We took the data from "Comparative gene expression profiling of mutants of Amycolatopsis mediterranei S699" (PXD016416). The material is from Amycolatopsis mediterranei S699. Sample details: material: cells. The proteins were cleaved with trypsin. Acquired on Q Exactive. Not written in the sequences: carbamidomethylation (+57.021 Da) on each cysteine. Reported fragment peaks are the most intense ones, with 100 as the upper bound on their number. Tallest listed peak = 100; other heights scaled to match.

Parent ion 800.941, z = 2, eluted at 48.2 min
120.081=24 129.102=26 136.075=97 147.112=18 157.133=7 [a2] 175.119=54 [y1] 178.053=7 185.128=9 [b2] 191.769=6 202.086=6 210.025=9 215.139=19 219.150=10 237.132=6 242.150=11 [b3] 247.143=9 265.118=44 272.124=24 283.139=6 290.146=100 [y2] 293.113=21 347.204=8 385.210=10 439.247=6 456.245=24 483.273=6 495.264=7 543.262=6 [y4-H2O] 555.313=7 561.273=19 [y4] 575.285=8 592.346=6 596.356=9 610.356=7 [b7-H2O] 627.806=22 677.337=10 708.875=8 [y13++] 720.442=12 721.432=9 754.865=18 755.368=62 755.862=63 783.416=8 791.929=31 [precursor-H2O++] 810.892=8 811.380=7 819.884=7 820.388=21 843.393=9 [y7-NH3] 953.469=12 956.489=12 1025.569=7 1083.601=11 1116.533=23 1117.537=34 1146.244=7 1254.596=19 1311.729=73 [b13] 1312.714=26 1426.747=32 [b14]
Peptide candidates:
1. LAGATTIIAIDRDDR: highly likely
PTMs: none | Molecular formula: C67H117N21O24 | Share of listed intensity explained: 31% | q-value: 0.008 | Protein match: Zn-dependent alcohol dehydrogenase class III (RAM_43205, A0A9R0P689) | Location: 201-215 | Observed mass: 1599.867 Da